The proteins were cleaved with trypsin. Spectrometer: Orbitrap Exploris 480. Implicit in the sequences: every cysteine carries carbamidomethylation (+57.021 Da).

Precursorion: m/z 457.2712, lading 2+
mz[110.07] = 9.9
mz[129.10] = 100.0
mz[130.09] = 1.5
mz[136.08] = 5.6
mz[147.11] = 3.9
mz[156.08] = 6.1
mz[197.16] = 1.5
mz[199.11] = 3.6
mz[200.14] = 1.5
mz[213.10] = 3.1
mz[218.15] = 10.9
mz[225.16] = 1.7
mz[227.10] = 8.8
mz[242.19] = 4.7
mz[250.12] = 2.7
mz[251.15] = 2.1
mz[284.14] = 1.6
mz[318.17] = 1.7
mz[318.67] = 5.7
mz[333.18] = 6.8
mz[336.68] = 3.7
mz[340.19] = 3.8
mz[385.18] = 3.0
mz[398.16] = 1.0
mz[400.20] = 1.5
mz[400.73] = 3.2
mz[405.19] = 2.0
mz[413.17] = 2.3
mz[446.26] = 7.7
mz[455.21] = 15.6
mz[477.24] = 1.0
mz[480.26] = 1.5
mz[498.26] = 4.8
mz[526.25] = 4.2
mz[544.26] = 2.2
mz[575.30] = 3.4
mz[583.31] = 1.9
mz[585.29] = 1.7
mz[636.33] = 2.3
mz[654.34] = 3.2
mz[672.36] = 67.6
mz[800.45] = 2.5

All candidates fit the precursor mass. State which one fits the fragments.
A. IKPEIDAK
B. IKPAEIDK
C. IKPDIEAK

Select A (IKPEIDAK). b and y ions with a match: 10 for A, 7 for B and 8 for C.

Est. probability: 99%
Labelled peaks: 147.11 y1, 218.15 y2, 333.18 y3, 446.26 y4, 575.30 y5, 672.36 y6, 336.68 y6^2, 800.45 y7, 400.73 y7^2, 242.19 b2, 129.10 y1-H2O, 130.09 y1-NH3, 200.14 y2-H2O, 654.34 y6-H2O, 225.16 b2-NH3, 340.19 b6-NH3^2, 455.21 internal PEID, 526.25 internal PEIDA